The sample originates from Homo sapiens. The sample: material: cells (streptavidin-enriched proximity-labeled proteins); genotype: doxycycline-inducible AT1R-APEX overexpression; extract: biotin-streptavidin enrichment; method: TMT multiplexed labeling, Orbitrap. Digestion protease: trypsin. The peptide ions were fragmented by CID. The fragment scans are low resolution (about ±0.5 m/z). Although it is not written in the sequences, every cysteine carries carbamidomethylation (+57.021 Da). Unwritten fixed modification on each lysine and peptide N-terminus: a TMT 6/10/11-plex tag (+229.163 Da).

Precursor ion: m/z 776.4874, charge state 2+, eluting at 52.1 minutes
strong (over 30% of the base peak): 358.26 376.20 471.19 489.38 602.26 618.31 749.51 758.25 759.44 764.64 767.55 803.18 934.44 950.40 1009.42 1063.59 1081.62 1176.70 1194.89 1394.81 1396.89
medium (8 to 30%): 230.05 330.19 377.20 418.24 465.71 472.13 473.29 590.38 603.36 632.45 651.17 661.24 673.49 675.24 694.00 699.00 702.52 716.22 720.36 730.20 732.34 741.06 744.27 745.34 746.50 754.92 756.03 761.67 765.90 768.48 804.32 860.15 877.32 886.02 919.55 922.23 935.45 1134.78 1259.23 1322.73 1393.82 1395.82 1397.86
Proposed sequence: QLFGQFLLK
Reliability: secure
Lower-ranked matches: none close
PTMs: only the fixed ones | Chemical formula: C70[13C]8H124N14[15N]2O16 | Explained intensity: 57% | Protein: Junctional cadherin 5-associated protein (JCAD, Q9P266) | Location: 814-822 | Residues the ladder does not order: none
Peak labels: 376.20 = y(1); 489.38 = y(2); 602.26 = y(3); 749.51 = y(4); 877.32 = y(5); 934.44 = y(6); 1081.62 = y(7); 1194.89 = y(8); 358.26 = b(1); 471.19 = b(2); 618.31 = b(3); 675.24 = b(4); 803.18 = b(5); 950.40 = b(6); 1063.59 = b(7); 1176.70 = b(8); 732.34 = y(4)-NH3; 330.19 = a(1); 590.38 = a(3); 767.55 = precursor-H2O++; 377.20 = y(1) isotope; 472.13 = b(2) isotope; 603.36 = y(3) isotope; 804.32 = b(5) isotope; 935.45 = y(6) isotope